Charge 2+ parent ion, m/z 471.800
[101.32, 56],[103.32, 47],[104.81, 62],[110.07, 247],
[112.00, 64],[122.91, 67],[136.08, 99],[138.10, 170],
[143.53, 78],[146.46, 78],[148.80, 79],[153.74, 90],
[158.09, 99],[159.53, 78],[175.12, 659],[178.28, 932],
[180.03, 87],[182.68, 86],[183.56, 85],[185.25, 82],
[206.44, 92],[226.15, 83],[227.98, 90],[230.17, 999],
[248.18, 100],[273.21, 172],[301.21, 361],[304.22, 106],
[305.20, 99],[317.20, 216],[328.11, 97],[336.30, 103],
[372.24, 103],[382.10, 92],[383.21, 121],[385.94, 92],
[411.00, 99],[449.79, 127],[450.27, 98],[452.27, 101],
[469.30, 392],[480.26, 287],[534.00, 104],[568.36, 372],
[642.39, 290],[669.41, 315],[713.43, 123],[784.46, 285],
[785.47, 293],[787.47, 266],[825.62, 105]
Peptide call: [TMT6plex]-APAVTVR - fairly confident, 95%
Modified residues: a TMT 6/10/11-plex tag on the N-terminus
Monoisotopic mass: 941.5861 Da
Matched intensity: 39%
Bond coverage: 5 of 6
Stretches of unproven order: P2-A3
Interpreted peaks: y1-NH3 at 158.09, y1 at 175.12, tag ion at 230.17, a1 at 273.21, b1 at 301.21, b3 at 469.30, b4 at 568.36, y6 at 642.39, b5 at 669.41

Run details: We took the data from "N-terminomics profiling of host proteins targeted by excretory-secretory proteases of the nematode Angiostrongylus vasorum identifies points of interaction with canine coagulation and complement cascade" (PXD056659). The study's record names Canis lupus familiaris and Angiostrongylus vasorum. Conditions of this sample: material: plasma (citrate); health: healthy; tmt channels: Angiostrongylus vasorum ESP-treated and PBS control, 5 dogs each; extract: post-polymer N-terminal peptides (TAILS). Proteins were cut into peptides with trypsin. Note that the data were acquired on Orbitrap Fusion Lumos with HCD fragmentation.